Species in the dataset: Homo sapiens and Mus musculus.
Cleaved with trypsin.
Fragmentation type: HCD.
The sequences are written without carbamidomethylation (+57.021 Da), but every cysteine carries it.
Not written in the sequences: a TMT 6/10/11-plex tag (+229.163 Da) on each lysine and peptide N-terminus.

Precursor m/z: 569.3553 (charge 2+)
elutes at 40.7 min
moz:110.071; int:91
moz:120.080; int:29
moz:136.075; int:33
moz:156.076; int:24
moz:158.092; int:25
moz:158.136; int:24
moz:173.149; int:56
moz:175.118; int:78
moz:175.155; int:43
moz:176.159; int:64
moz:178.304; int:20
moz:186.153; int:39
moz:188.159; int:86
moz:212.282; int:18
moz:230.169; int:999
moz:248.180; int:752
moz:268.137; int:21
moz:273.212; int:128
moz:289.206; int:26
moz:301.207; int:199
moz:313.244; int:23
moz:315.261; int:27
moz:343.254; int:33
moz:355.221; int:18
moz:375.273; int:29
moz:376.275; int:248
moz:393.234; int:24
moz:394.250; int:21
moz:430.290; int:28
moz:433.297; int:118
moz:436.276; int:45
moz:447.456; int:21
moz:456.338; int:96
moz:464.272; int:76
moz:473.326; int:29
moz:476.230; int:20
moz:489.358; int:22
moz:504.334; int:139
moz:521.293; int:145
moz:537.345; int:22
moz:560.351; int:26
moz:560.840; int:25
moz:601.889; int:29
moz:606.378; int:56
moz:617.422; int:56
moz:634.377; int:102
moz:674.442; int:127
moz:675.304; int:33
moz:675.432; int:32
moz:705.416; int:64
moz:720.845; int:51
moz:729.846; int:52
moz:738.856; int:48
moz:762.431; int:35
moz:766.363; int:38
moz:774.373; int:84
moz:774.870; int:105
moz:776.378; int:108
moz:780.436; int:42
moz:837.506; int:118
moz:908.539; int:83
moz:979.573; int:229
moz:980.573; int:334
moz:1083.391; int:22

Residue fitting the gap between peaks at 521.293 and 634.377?
Taking the difference yields 113.084, in agreement with leucine or isoleucine (L/I), residue mass 113.084.

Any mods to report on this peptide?
Modifications to report: none.

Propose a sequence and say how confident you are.
AYGLAGK, high

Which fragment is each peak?
376.275 -> y1, 433.297 -> y2, 504.334 -> y3, 617.422 -> y4, 674.442 -> y5, 837.506 -> y6, 301.207 -> b1, 464.272 -> b2, 521.293 -> b3, 634.377 -> b4, 705.416 -> b5, 762.431 -> b6, 273.212 -> a1, 436.276 -> a2, 606.378 -> a4, 560.351 -> p-H2O++, 560.840 -> p-NH3++, 136.075 -> immonium Y, 230.169 -> tag ion

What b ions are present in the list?
b1, b2, b3, b4, b5 and b6.

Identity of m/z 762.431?
The signal at m/z 762.431 is annotated b6: the first 6 residues (AYGLAG), charge 1+.